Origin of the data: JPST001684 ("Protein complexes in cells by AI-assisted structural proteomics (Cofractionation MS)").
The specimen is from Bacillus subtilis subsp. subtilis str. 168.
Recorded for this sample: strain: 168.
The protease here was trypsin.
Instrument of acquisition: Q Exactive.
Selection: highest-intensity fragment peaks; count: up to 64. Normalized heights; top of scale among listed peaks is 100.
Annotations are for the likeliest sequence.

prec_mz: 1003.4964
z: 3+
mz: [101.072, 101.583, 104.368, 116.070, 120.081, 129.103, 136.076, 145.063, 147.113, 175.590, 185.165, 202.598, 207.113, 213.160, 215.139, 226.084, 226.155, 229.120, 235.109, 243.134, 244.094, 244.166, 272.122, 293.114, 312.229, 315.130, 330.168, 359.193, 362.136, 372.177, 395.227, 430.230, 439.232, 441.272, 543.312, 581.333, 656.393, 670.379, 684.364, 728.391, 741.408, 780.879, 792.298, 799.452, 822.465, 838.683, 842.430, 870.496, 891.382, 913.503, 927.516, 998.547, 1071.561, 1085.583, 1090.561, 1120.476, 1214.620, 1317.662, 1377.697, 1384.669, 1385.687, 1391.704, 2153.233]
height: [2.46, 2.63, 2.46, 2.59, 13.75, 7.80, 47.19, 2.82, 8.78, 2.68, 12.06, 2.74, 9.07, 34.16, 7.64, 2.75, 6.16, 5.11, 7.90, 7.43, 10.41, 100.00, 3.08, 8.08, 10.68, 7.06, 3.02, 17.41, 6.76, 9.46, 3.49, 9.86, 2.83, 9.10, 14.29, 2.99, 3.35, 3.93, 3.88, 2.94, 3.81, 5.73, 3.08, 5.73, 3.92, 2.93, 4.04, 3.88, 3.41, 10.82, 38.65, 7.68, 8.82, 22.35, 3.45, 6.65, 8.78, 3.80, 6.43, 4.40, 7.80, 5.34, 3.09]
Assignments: 147.113: y_1 +K | 244.166: y_2 +P | 359.193: y_3 +D | 430.230: y_4 +A | 543.312: y_5 +I | 656.393: y_6 +I | 799.452: y_7 +E(+14.02) | 870.496: y_8 +A | 927.516: y_9 +G | 998.547: y_10 +A | 1085.583: y_11 +S | 1214.620: y_12 +E | 1377.697: y_13 +Y | 213.160: b_2 +VL | 312.229: b_3 +V | 441.272: b_4 +E | 670.379: b_7 +TGA | 1317.662: b_14 | 129.103: y_1-H2O | 226.155: y_2-H2O | 780.879: y_15-NH3++ | 581.333: b_6-H2O | 822.465: b_9-H2O | 185.165: a_2 | 207.113: int AY-CO | 226.084: int EN-H2O | 229.120: int VE | 235.109: int AY | 244.094: int EN | 272.122: int GAE(+14.02) | 293.114: int YE | 315.130: int NEA | 330.168: int VET | 120.081: imm. F | 136.076: imm. Y
Interpretation: VLVETGAGLGSGFENEAYESAGAE(+14.02)IIADPK
Confidence: 90%
Elemental formula: C132H206N32O48
Error: +0.4 ppm
Explained intensity: 78%
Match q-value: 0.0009
Taxon: Bacillus subtilis
Measured neutral mass: 3007.467 Da